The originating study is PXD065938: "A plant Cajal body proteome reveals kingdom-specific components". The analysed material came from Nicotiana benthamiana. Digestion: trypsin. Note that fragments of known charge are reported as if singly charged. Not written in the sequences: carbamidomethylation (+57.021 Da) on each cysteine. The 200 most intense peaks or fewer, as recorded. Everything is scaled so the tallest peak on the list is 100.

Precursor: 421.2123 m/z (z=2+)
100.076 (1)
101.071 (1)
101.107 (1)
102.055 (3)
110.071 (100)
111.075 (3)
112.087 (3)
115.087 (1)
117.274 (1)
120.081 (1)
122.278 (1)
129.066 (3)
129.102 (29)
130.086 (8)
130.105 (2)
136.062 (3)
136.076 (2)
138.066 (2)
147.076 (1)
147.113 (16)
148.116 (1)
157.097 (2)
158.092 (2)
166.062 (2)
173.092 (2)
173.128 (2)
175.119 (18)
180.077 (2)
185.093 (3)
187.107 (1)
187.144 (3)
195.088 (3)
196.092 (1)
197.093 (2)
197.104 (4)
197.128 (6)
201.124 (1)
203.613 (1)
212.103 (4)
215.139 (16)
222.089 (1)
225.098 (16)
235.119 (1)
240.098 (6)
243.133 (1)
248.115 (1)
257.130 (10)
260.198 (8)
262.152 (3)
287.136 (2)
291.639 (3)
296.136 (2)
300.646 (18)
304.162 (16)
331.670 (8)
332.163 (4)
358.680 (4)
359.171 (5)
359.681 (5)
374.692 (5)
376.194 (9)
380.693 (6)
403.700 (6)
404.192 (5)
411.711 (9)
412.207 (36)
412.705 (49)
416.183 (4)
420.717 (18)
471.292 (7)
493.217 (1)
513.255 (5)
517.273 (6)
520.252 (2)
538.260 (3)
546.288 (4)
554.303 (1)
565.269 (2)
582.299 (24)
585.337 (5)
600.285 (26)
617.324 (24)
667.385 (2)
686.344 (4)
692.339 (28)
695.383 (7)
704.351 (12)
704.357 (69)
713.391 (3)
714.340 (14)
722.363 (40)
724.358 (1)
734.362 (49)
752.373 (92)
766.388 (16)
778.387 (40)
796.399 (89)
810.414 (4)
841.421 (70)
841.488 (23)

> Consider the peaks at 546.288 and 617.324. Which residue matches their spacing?
A difference of 71.036 is observed; it matches alanine (A), residue mass 71.037.

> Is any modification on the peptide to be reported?
The answer is no.

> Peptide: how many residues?
The peptide has 7 residues.

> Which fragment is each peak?
110.07 = imm H | 841.42 = parent | 704.36 = y6 | 412.21 = parent-18^2 | 617.32 = y5 | 175.12 = y1 | 225.10 = b2 | 304.16 = y2 | 546.29 = y4 | 197.10 = a2 | 686.34 = y6-18 | 102.06 = imm E | 538.26 = b5 | 111.08 = imm H 13C | 112.09 = imm R-17 | 287.14 = y2-17 | 158.09 = y1-17 | 296.14 = b3 | 520.25 = b5-18

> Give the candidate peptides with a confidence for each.
#1 HSALEER, probability 0.90

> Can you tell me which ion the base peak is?
That peak, m/z 110.071, is imm H: the immonium ion of histidine.

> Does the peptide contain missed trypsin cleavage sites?
It has none.

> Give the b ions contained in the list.
b2, b3 and b5.